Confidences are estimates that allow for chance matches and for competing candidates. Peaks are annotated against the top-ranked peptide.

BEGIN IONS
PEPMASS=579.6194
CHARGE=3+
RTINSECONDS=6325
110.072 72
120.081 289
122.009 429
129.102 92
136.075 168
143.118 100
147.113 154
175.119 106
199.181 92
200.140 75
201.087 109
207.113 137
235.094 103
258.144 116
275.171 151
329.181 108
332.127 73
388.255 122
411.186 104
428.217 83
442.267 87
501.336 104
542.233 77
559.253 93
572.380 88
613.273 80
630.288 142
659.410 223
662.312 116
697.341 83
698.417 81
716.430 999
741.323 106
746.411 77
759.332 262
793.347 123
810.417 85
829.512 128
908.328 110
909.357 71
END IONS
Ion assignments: y1 +K at 147.11, y2 +Q at 275.17, y3 +I at 388.26, y4 +L at 501.34, y5 +A at 572.38, y6 +S at 659.41, y7 +G at 716.43, y8 +I at 829.51, b4 at 428.22, b5 +M at 559.25, b6 +A at 630.29, b7 +E at 759.33, b8 +C[Methylthio] at 908.33, y1-H2O at 129.10, y2-NH3 at 258.14, y7-H2O at 698.42, b4-NH3 at 411.19, b5-NH3 at 542.23, b7-H2O at 741.32, a2 at 200.14, internal AE at 201.09, internal IGSA at 329.18, internal AEM at 332.13
Assignment: QVAEMAEC[Methylthio]IGSALIQK [99%]
Molecular formula: C72H125N19O24S3
Calculated mass: 1735.8307 Da
Precursor mass error: +3.3 ppm
Intensity explained: 62%
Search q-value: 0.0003
Protein: Long-chain-fatty-acid--CoA ligase 1 (Acsl1, P18163)
Position in protein: 126-141
Species: Rattus norvegicus
Observed mass: 1735.836 Da
Order taken from the database: Q1-E4

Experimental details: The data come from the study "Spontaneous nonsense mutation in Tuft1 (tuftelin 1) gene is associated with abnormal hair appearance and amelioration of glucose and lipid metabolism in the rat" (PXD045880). Taxon: Rattus norvegicus. Experimental condition: strain: BXH6 recombinant inbred; material: liver; genotype: Tuft1 nonsense mutant. Cleaved with trypsin. Peptides were fragmented with HCD and the spectra were recorded on Orbitrap Exploris 480.